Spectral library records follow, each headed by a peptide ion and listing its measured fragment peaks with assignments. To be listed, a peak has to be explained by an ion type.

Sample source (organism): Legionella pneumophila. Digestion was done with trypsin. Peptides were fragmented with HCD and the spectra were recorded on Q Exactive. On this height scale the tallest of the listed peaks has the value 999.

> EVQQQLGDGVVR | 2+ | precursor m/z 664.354
101.07 267 Q immonium
175.12 185 y1
201.12 251 a2
211.11 149 b2-H2O
229.12 61 b2
257.12 245 int(QQ)
274.19 96 y2
329.18 91 a3
339.17 285 b3-H2O
356.19 59 int(VQQ)
357.18 100 b3
385.18 54 int(QQQ)
430.28 395 y4
467.23 106 b4-H2O
477.26 64 y9-H2O 2+
541.29 240 y10-H2O 2+
545.31 219 y5
595.28 83 b5-H2O
602.33 999 y6
613.30 53 b5
715.41 611 y7
826.44 110 y8-NH3
843.47 343 y8
954.50 143 y9-NH3
971.53 238 y9
1082.56 63 y10-NH3
1099.59 75 y10
Confidence: 99%

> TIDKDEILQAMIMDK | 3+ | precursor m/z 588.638
101.07 244 Q immonium
104.05 92 M immonium
129.10 218 y1-H2O
147.11 207 y1
187.14 999 a2
203.09 90 int(AM)
215.14 455 b2
242.15 313 int(LQ)
243.13 228 int(EI)
244.13 122 y2-H2O
262.14 277 y2
316.17 119 int(AMI)
393.18 421 y3
489.24 93 y4-NH3
506.26 253 y4
573.29 166 b5
637.31 277 y5
702.33 292 b6
708.34 607 y6
815.42 519 b7
819.37 328 y7-NH3
836.40 307 y7
928.50 97 b8
949.49 151 y8
Confidence: 99%

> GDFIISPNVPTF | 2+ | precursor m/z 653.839
120.08 999 F immonium
166.09 376 y1
171.11 139 int(PT-CO)
199.11 299 int(PT)
201.12 83 int(IS)
212.10 232 int(PN)
233.16 261 int(FI-CO)
261.16 244 int(FI)
267.13 156 y2
299.13 135 int(SPN)
311.17 267 int(PNV)
320.12 623 b3
346.18 95 y3-H2O
364.19 672 y3
376.19 93 int(DFI)
398.20 358 int(SPNV)
405.21 179 a4
433.21 280 b4
674.35 101 y6
761.38 96 y7
Confidence: 99%

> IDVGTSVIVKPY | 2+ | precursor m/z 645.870
136.08 134 Y immonium
182.08 118 y1
201.12 305 a2
229.12 743 b2
279.13 999 y2
300.19 234 a3
399.26 174 int(SVIV)
407.23 486 y3
506.30 125 y4
619.38 208 y5
654.35 143 b7-H2O
805.48 108 y7
963.55 176 y9
Confidence: 99%

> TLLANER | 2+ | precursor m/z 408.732
102.06 24 E immonium
158.09 28 y1-NH3
175.12 110 y1
187.14 999 a2
197.13 56 b2-H2O
215.14 276 b2
418.20 50 y3
489.24 249 y4
585.30 25 y5-NH3
602.33 881 y5
715.41 47 y6
Confidence: 90%
Other contenders: TLEQGLR 5%